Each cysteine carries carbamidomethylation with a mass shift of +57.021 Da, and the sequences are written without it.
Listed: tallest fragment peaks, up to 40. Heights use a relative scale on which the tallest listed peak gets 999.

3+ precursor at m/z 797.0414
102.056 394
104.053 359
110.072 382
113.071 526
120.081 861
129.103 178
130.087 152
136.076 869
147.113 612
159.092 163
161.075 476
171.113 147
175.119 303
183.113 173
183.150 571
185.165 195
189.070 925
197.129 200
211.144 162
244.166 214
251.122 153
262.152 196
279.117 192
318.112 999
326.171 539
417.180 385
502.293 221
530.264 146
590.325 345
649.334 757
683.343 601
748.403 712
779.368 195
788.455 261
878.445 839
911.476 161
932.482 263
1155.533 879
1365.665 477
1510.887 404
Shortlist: {"GMEVLFMTDPIDEYVM[+15.9949]QQVK": 0.99}
Elemental formula: C105H165N23O34S3 | Calculated mass: 2388.1051 Da | Matched intensity: 71% | Cleavages seen: 11 of 19 | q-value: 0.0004 | Observed mass: 2388.102 Da | Order taken from the database: G1-M2, F6-D9, P10-I11, D12-E13, Q17-V19
Peaks accounted for:
  147.113 y_1
  502.293 y_4
  649.334 y_5
  748.403 y_6
  911.476 y_7
  1155.533 y_9
  1365.665 y_11
  683.343 y_11++
  189.070 b_2
  318.112 b_3
  417.180 b_4
  530.264 b_5
  129.103 y_1-H2O
  130.087 y_1-NH3
  161.075 a_2
  183.150 internal PI-CO
  211.144 internal PI
  251.122 internal FM-CO
  279.117 internal FM
  326.171 internal DPI
  102.056 immonium E
  104.053 immonium M
  120.081 immonium F
  136.076 immonium Y

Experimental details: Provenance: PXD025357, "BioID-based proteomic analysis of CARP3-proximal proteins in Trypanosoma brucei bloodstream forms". The biological source of the sample is Trypanosoma brucei. Digest: trypsin. The mass spectrometer used for acquisition was Q Exactive. The peak lists were processed by MaxQuant, which moves fragments of known charge to their 1+ m/z.